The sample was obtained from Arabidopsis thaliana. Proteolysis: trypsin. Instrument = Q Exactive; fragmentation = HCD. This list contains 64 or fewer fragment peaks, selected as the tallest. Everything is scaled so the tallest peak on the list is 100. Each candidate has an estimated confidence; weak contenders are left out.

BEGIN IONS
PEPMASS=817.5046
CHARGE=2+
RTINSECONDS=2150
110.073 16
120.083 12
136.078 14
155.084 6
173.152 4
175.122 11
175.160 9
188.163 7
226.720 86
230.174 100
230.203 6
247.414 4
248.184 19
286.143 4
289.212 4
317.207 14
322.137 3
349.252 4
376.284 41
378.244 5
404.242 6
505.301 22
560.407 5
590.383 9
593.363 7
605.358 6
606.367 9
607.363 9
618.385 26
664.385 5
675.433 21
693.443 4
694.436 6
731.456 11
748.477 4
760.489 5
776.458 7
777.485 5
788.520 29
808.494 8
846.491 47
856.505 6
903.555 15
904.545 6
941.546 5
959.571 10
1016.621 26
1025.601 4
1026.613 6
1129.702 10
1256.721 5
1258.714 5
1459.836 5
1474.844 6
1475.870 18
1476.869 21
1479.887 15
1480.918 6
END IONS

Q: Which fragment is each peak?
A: 376.284 is y1 | 675.433 is y4 | 788.520 is y5 | 903.555 is y6 | 317.207 is b1 | 404.242 is b2 | 505.301 is b3 | 618.385 is b4 | 731.456 is b5 | 846.491 is b6 | 959.571 is b7 | 1016.621 is b8 | 1129.702 is b9 | 1258.714 is b10 | 607.363 is y9-NH3 2+ | 941.546 is b7-H2O | 289.212 is a1 | 590.383 is a4 | 808.494 is precursor-H2O 2+ | 286.143 is int(DLG) | 230.174 is whole tag | 904.545 is y6 13C

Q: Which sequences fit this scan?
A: [TMT6plex]-SSTLLDLGIEK[TMT6plex]
Certainty: firm
Alternatives: nothing close